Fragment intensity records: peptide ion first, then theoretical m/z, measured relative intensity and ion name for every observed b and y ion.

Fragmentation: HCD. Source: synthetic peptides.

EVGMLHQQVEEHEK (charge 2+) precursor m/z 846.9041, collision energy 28
'229.118','49' [b2]
'276.155','222' [y2]
'286.140','189' [b3]
'413.214','375' [y3]
'417.180','204' [b4]
'530.264','127' [b5]
'542.257','307' [y4]
'582.276','487' [y9++]
'638.818','343' [y10++]
'667.323','380' [b6]
'671.299','345' [y5]
'704.338','163' [y11++]
'709.330','364' [b12++]
'732.849','999' [y12++]
'770.368','195' [y6]
'773.851','854' [b13++]
'782.383','284' [y13++]
'795.382','239' [b7]
'898.427','304' [y7]
'923.440','185' [b8]
'1022.509','167' [b9]
'1026.485','495' [y8]
'1151.551','227' [b10]
'1163.544','780' [y9]
'1276.628','233' [y10]
'1280.594','242' [b11]
'1417.653','92' [b12]
'1464.690','82' [y12]

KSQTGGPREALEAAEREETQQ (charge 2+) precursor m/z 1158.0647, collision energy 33
'147.076','656' [y1]
'275.135','347' [y2]
'790.369','999' [y6]
'812.437','371' [b8]
'841.434','917' [b16++]
'878.927','703' [y15++]
'905.956','542' [b17++]
'907.437','261' [y16++]
'935.948','326' [y17++]
'941.480','371' [b9]
'970.477','907' [b18++]
'986.472','627' [y18++]
'990.449','417' [y8]
'1012.517','430' [b10]
'1021.001','328' [b19++]
'1061.486','963' [y9]
'1085.030','984' [b20++]

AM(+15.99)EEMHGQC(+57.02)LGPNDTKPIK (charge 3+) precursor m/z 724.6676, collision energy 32
'147.113','263' [y1]
'219.080','303' [b2]
'260.197','51' [y2]
'348.122','83' [b3]
'357.250','738' [y3]
'456.761','674' [y8++]
'465.676','139' [b8++]
'485.272','408' [y9++]
'485.345','89' [y4]
'545.691','230' [b9++]
'586.392','267' [y5]
'701.419','133' [y6]
'745.264','72' [b6]
'782.899','161' [y14++]
'802.286','63' [b7]
'815.462','221' [y7]
'848.419','77' [y15++]
'912.515','663' [y8]
'912.940','114' [y16++]
'930.344','205' [b8]
'969.536','999' [y9]
'977.461','337' [y17++]
'1082.620','122' [y10]
'1090.375','254' [b9]
'1203.459','112' [b10]
'1242.651','86' [y11]
'1260.481','172' [b11]
'1427.731','94' [y13]

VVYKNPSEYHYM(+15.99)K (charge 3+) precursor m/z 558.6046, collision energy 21
'147.113','16' [y1]
'199.144','239' [b2]
'362.207','14' [b3]
'379.171','94' [y5++]
'394.719','11' [b7++]
'535.734','40' [y8++]
'592.756','79' [y9++]
'594.270','57' [y4]
'604.345','27' [b5]
'609.301','32' [b10++]
'656.803','104' [y10++]
'738.335','999' [y11++]
'757.334','54' [y5]
'764.350','41' [b12++]
'787.869','185' [y12++]
'886.376','43' [y6]
'917.473','60' [b8]
'1070.461','32' [y8]